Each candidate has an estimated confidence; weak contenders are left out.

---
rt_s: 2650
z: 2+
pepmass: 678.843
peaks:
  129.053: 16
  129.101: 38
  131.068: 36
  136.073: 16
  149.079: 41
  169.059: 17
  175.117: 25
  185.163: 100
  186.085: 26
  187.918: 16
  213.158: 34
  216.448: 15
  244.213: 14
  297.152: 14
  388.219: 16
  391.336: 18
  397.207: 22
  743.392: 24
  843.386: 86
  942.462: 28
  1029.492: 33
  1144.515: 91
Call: VIDSVYYENVR
Estimated probability: 99%
Alternative assignments: none found
Elemental formula: C61H93N15O20; Monoisotopic mass: 1355.6721 Da; Explained intensity: 60%; Cleavages seen: 5 of 10; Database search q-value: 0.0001; Measured neutral mass: 1355.671 Da
Annotation:
  136.073 immonium Y
  175.117 y1
  185.163 a2
  213.158 b2
  397.207 b4-H2O
  843.386 y6
  942.462 y7
  1029.492 y8
  1144.515 y9

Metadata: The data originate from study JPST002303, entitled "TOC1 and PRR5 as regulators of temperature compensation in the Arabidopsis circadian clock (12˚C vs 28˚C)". The sample was taken from Arabidopsis thaliana. Protein digestion was performed with trypsin. These are HCD spectra acquired on Orbitrap Exploris 480.